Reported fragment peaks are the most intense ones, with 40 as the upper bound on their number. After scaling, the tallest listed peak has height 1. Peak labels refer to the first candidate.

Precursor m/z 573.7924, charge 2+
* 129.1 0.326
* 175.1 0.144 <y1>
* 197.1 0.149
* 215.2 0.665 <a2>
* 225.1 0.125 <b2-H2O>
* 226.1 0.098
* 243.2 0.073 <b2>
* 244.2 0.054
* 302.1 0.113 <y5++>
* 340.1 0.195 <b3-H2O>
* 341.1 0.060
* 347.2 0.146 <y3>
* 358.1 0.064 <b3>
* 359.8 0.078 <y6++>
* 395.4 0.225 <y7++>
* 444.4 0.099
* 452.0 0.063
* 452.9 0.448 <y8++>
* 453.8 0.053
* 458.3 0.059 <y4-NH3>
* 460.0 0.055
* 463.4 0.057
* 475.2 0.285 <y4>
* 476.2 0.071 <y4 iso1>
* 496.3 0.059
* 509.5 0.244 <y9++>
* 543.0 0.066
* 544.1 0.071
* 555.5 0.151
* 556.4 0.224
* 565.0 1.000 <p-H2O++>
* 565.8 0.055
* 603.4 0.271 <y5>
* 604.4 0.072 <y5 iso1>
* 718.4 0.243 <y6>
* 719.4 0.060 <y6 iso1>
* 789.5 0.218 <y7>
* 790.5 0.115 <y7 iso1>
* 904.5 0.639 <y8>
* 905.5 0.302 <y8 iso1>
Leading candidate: EIDADKQATR [99%]
Mods: none | Formula: C46H79N15O19 | Mass error: +2.2 ppm | Backbone bonds with an ion: 8 of 9 | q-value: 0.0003 | Measured neutral mass: 1145.570 Da | Order not shown by the fragments: A8-T9

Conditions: Sample organism: Trypanosoma brucei. Biotin labelling (100 µM, 20 min), mitochondrial isolation, streptavidin bead pulldown, SDS-aided on-bead precipitation and trypsin digestion; nano-LC on a 65 cm CSH C18 column, Orbitrap Fusion Lumos, DDA with HCD and ion trap MS2. The sample: strain: procyclic form 29-13; material: mitochondrial extract; extract: streptavidin pulldown of biotinylated proteins; genotype: RESC6-TurboID, RESC14 RNAi. Proteins were proteolysed with trypsin. Instrument: Orbitrap Fusion Lumos; fragmentation: HCD. MS2 resolution: low (0.5 m/z tolerance).